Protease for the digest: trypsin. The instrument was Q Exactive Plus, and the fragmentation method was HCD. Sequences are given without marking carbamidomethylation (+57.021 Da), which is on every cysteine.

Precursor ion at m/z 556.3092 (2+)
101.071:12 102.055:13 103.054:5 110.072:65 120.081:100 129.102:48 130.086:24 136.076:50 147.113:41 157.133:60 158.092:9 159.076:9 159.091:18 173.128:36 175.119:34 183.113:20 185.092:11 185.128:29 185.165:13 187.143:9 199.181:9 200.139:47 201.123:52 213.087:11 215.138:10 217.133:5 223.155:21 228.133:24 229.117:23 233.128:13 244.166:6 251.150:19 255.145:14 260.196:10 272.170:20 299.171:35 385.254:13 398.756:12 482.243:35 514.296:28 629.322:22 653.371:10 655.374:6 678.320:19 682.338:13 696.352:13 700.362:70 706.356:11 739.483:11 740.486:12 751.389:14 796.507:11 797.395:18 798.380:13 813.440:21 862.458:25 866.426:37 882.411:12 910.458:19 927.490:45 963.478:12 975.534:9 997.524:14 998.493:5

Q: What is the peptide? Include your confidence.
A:
1. AINIADELPR, probability 0.99

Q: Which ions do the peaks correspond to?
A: 175.119: y1 | 272.170: y2 | 385.254: y3 | 514.296: y4 | 629.322: y5 | 700.362: y6 | 813.440: y7 | 927.490: y8 | 185.128: b2 | 299.171: b3 | 158.092: y1-NH3 | 255.145: y2-NH3 | 910.458: y8-NH3 | 157.133: a2 | 102.055: imm(E)

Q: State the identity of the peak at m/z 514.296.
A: mz=514.296; ion=y4; description=the last 4 residues (ELPR), charge 1+

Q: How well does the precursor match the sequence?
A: +0.5 ppm, based on a calculated m/z of 556.3089.

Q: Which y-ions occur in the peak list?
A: y1, y2, y3, y4, y5, y6, y7 and y8.

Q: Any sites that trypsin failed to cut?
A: Zero missed sites.